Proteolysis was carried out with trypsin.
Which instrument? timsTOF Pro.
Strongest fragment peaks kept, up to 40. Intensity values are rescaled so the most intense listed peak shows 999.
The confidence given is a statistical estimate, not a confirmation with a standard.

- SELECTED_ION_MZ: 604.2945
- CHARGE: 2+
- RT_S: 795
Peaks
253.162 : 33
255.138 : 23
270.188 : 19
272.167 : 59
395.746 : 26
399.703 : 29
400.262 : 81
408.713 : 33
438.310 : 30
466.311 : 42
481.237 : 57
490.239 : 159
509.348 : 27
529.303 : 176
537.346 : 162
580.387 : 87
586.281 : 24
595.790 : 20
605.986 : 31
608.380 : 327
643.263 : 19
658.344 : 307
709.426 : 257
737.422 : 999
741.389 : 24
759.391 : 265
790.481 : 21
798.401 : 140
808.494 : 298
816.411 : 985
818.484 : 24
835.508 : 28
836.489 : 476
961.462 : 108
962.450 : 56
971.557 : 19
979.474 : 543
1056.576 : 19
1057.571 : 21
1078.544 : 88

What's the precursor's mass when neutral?
Take the m/z, subtract 1.00728, multiply what remains by 2, and you get 1206.574 Da.

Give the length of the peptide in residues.
Peptide length = 10 residues.

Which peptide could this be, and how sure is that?
EVYGTEEKPR 99%

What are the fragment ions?
y2 at 272.167, y3 at 400.262, y4 at 529.303, y5 at 658.344, y6 at 759.391, y7 at 816.411, y7^2+ at 408.713, y8 at 979.474, y8^2+ at 490.239, y9 at 1078.544, y6-18 at 741.389, y7-18 at 798.401, y7-18^2+ at 399.703, y8-18 at 961.462, y8-17 at 962.450, y8-18^2+ at 481.237